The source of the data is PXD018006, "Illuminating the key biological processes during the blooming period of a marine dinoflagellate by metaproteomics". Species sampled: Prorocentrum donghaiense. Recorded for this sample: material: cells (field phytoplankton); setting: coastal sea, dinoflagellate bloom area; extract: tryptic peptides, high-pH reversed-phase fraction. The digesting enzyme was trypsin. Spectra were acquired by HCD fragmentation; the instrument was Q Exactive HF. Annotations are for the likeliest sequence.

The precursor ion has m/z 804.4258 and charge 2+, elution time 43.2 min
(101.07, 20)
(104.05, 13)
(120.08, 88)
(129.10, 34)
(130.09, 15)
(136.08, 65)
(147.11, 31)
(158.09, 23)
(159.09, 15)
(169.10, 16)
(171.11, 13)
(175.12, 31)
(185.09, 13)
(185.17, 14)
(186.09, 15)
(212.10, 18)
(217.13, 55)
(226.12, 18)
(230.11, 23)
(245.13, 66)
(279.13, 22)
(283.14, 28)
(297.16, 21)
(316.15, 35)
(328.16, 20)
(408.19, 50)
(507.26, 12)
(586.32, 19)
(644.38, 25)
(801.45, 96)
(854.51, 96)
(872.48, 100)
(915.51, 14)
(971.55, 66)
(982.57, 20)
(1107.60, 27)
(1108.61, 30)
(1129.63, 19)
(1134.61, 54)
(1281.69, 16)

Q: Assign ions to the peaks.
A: 175.12: y1; 801.45: y7; 872.48: y8; 971.55: y9; 1134.61: y10; 1281.69: y11; 230.11: b3; 158.09: y1-NH3; 212.10: b3-H2O; 101.07: a2; 169.10: int. AP; 171.11: int. VA; 217.13: int. PF-CO; 245.13: int. PF; 408.19: int. PFY; 507.26: int. PFYV; 120.08: immonium F; 136.08: immonium Y

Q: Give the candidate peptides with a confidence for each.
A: AGTPFYVAPEVLTSR
Confidence: firm
Lower-ranked matches: none close

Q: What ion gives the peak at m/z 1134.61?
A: The identity of the m/z 1134.61 peak is y10: the last 10 residues (YVAPEVLTSR), charge 1+.

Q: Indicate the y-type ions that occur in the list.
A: y1, y7, y8, y9, y10 and y11.

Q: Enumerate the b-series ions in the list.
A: b3.